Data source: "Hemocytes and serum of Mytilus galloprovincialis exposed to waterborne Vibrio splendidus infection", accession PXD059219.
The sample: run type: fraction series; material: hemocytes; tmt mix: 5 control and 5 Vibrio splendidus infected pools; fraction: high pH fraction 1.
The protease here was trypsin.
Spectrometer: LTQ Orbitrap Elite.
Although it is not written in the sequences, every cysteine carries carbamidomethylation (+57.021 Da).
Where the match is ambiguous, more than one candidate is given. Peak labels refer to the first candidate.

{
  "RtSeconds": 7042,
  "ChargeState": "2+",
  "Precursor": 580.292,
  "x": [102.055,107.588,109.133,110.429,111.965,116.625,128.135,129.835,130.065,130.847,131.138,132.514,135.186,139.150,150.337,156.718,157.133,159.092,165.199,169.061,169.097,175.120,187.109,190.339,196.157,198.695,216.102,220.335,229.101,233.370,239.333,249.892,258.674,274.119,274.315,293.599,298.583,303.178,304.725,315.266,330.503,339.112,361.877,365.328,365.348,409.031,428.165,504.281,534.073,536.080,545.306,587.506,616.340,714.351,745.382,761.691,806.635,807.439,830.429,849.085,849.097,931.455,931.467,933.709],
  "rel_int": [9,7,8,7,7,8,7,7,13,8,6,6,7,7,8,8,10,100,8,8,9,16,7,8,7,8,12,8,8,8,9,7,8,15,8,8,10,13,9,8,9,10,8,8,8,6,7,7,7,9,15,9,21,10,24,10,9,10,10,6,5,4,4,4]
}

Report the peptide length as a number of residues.
Residues: 9.

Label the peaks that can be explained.
175.12 -> y1+ +R, 303.18 -> y2+ +Q, 545.31 -> y4+ +LE, 616.34 -> y5+ +A, 745.38 -> y6+ +E, 931.47 -> y7+ +W, 102.06 -> immonium E, 159.09 -> immonium W

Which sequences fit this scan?
IDWEALEQR
How sure: 0.99
Next best: none

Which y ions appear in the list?
y1, y2, y4, y5, y6 and y7.

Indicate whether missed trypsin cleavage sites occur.
None were missed.

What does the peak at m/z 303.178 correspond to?
The annotation at m/z 303.178 is y2+, which stands for the last 2 residues (QR), charge 1+.